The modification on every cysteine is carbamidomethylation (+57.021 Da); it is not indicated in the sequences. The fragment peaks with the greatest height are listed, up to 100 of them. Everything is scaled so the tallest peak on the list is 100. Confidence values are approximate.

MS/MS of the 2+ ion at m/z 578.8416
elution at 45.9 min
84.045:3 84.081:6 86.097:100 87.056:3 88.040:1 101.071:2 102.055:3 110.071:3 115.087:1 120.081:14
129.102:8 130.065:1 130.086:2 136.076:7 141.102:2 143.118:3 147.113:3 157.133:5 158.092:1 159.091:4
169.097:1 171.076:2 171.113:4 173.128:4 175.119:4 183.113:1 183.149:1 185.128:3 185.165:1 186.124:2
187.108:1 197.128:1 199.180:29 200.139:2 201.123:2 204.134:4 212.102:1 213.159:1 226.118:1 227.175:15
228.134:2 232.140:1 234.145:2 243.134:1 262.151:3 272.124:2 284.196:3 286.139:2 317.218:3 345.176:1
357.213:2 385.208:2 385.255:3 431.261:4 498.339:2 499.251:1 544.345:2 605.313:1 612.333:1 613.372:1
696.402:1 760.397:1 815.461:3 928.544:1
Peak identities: 86.097 imm. L/I | 88.040 imm. D | 143.118 a(2) | 158.092 y(1)-NH3 | 171.113 b(2) | 175.119 y(1) | 199.180 LL-CO internal | 227.175 LL internal | 284.196 b(3) | 385.255 y(3) | 498.339 y(4) | 613.372 y(5) | 696.402 y(6)-CH4SO | 760.397 y(6)
Candidate: IGLLM[Oxidation]DIPLR
Estimated probability: 99%
PTMs: oxidation on M5; Precursor error: +0.1 ppm; Matched intensity: 56%; Backbone bonds with an ion: 7 of 9; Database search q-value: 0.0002; Protein match: DNA-directed RNA polymerase subunit beta' (rpoC, B6ENR2); Location: 124-133; Organism: Aliivibrio salmonicida; Neutral mass: 1155.669 Da

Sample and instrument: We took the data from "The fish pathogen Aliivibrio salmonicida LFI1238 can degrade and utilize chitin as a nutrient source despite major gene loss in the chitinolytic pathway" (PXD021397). This sample is of Aliivibrio salmonicida LFI1238 origin. Conditions of this sample: strain: LFI1238; medium: minimal medium with 1% beta-chitin as sole carbon source; time: mid-exponential phase. Cleaved with trypsin. Instrument = Q Exactive; fragmentation = HCD.